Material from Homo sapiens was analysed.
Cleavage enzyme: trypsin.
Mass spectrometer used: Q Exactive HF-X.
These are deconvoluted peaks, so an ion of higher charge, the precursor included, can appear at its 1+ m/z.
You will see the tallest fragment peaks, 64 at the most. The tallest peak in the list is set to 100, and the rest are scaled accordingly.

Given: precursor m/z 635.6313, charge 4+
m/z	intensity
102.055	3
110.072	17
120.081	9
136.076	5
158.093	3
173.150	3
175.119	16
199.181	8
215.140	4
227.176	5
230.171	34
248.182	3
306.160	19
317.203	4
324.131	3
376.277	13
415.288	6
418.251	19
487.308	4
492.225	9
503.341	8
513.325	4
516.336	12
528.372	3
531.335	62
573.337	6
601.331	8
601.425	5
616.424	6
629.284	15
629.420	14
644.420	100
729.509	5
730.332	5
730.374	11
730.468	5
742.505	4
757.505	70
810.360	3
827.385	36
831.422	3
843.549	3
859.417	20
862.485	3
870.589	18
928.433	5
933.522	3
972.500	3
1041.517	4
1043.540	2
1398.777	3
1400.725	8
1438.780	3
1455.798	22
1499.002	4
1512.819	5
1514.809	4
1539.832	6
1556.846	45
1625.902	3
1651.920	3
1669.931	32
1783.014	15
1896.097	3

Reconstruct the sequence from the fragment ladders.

The precursor ion (m/z 635.6313, charge 4+) has a neutral mass of 2538.496 Da.

y ladder as read from the C-terminus, with water plus a proton (19.018) as the base:
y1 175.119: +156.101 = R
y2 306.160: +131.041 = M
y? 492.225: +186.065 = a gap, perhaps W, or A + D, or E + G
y? 629.284: +137.059 = H
y? 730.332: +101.048 = T
y? 827.385: +97.053 = P
y? 928.433: +101.048 = T
y? 1041.517: +113.084 = L/I
y? 1398.777: +357.260 = K(+229.16)
y? 1455.798: +57.021 = G
y? 1556.846: +101.048 = T
y? 1669.931: +113.085 = L/I
y? 1783.014: +113.083 = L/I
y? 1896.097: +113.083 = L/I
The whole peptide (MH+) lies 643.41 above the last y ion, matching an unresolved gap

b series, N-terminal residue first, counted from a proton (1.007):
b1 317.203: +316.196 = S with the terminal +229.16
b2 418.251: +101.048 = T
b3 531.335: +113.084 = L/I
b4 644.420: +113.085 = L/I
b5 757.505: +113.085 = L/I
b6 870.589: +113.084 = L/I
b? 1499.002: +628.413 = an unresolved gap

That gives (+229.16)-STLLLLLTGK(+229.16)LTPTH[gap 186.065]MR; these steps do not settle the rest. I and L are not distinguished.

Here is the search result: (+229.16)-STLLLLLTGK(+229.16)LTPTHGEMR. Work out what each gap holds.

GE accounts for the 186.065 gap (calc. 186.064).
Total: 2538.497 Da calculated, 2538.496 Da from the precursor.

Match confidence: high
Ion assignments: 102.055 is imm(E), 110.072 is imm(H), 158.093 is y1-NH3, 175.119 is y1, 199.181 is internal LL-CO, 215.140 is internal TL, 227.176 is internal LL, 230.171 is whole tag, 306.160 is y2, 317.203 is b1, 324.131 is internal HGE, 415.288 is internal GK(+229.16), 418.251 is b2, 492.225 is y4, 503.341 is a3, 513.325 is b3-H2O, 516.336 is internal TGK(+229.16), 528.372 is internal GK(+229.16)L, 531.335 is b3, 616.424 is a4, 629.284 is y5, 629.420 is internal LTGK(+229.16), 644.420 is b4, 729.509 is a5, 730.332 is y6, 757.505 is b5, 810.360 is y7-NH3, 827.385 is y7, 870.589 is b6, 928.433 is y8, 1041.517 is y9, 1398.777 is y10, 1438.780 is y11-NH3, 1455.798 is y11, 1499.002 is b10, 1539.832 is y12-NH3, 1556.846 is y12, 1651.920 is y13-H2O, 1669.931 is y13, 1783.014 is y14, 1896.097 is y15